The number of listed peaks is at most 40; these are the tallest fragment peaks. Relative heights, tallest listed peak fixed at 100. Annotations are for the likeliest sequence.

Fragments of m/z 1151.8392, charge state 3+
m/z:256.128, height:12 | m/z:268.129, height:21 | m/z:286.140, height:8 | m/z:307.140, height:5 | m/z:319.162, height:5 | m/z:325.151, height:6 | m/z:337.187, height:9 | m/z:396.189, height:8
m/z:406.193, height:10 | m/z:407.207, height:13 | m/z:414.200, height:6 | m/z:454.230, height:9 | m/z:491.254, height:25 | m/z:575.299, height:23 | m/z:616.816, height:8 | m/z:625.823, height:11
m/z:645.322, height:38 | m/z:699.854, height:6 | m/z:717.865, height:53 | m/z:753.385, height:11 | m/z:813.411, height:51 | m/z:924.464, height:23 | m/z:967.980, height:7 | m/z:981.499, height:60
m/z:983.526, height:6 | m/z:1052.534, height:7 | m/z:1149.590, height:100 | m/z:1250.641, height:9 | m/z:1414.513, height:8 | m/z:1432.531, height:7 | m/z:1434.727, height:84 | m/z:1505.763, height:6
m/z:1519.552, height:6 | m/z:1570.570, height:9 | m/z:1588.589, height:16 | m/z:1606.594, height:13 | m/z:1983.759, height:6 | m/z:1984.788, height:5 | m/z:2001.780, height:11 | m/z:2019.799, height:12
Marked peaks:
  319.162 y3
  406.193 y4
  645.322 y7
  813.411 y9
  407.207 y9++
  981.499 y11
  491.254 y11++
  1052.534 y12
  1149.590 y13
  575.299 y13++
  1250.641 y14
  625.823 y14++
  1434.727 y16
  717.865 y16++
  1505.763 y17
  753.385 y17++
  924.464 y21++
  967.980 y22++
  1432.531 b17
  1519.552 b18
  1606.594 b19
  2019.799 b24
  616.816 y14-H2O++
  1414.513 b17-H2O
  1588.589 b19-H2O
  2001.780 b24-H2O
  256.128 SPA internal
  268.129 PST-H2O internal
  286.140 PST internal
  337.187 PAPA internal
  414.200 PASSA internal
  454.230 PSTPA internal
Possible identities:
#1 DGGSSSSSSSSSSSSSASSPASSAPSTPAPAPAPAASGDK, 90%
Modifications: none; Formula: C135H217N41O65; Bond coverage: 13 of 39; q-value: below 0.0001; Protein's organism: Myxococcus xanthus; Observed mass: 3452.496 Da

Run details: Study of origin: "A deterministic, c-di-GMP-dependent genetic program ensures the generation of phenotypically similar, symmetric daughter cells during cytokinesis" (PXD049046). Source species: Myxococcus xanthus. The sample: material: cells; treatment: biotin 100 µM and cephalexin 35 µg/ml; time: 4 h; medium: 1% CTT liquid medium; extract: streptavidin enrichment of biotinylated proteins, on-bead tryptic digest. The digest was prepared with trypsin. Tandem mass spectra were obtained on Orbitrap Exploris 480 by means of HCD fragmentation.